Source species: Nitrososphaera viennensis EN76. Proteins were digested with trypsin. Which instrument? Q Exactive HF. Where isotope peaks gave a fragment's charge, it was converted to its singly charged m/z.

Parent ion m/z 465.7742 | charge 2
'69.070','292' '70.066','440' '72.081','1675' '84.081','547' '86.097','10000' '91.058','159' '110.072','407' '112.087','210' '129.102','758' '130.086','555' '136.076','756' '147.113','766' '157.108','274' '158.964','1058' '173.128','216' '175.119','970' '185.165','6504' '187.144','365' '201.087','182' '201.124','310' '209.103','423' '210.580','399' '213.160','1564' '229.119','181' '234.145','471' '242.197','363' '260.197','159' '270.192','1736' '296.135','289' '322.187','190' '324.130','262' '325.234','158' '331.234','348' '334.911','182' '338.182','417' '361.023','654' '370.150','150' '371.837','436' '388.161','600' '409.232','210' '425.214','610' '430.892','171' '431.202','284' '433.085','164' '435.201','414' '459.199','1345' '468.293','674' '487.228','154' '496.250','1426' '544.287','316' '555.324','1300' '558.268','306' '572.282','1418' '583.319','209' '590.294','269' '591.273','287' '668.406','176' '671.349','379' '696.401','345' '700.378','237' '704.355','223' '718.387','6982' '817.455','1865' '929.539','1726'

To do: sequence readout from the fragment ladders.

The neutral mass of the precursor (m/z 465.7742, 2+) is 929.534 Da.

Stepping through the y ions from the C-terminus, beginning from water plus a proton (19.018):
y1 147.113: +128.095 = K
y2 260.197: +113.084 = L/I
y3 331.234: +71.037 = A
y4 468.293: +137.059 = H
y5 555.324: +87.031 = S
y6 718.387: +163.063 = Y
y7 817.455: +99.068 = V
Step from the last y ion to MH+: 113.09 = L/I

With a proton (1.007) as the starting point, the b ladder from the N-terminus reads:
b2 213.160: +212.153 = a gap that could be L/I + V
b? 671.349: +458.189 = a gap that this step does not resolve
Gap between the last b ion and the whole peptide (MH+, less water): 241.18 = a gap that could be K + L/I

For the matched peptide, IVYSHALK, the calculated mass is 929.533 Da. Note that the steps do not separate L from I.

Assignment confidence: 0.99
Fragment matches: 147.113 [y1] | 260.197 [y2] | 331.234 [y3] | 468.293 [y4] | 555.324 [y5] | 718.387 [y6] | 817.455 [y7] | 409.232 [y7^2] | 213.160 [b2] | 671.349 [b6] | 129.102 [y1-18] | 130.086 [y1-17] | 700.378 [y6-18] | 185.165 [a2] | 209.103 [HA internal] | 296.135 [SHA internal] | 322.187 [HAL internal] | 370.150 [YSH-18 internal] | 388.161 [YSH internal] | 459.199 [YSHA internal] | 487.228 [VYSH internal] | 72.081 [imm(V)] | 84.081 [imm(K-17)] | 86.097 [imm(L/I)] | 110.072 [imm(H)] | 136.076 [imm(Y)]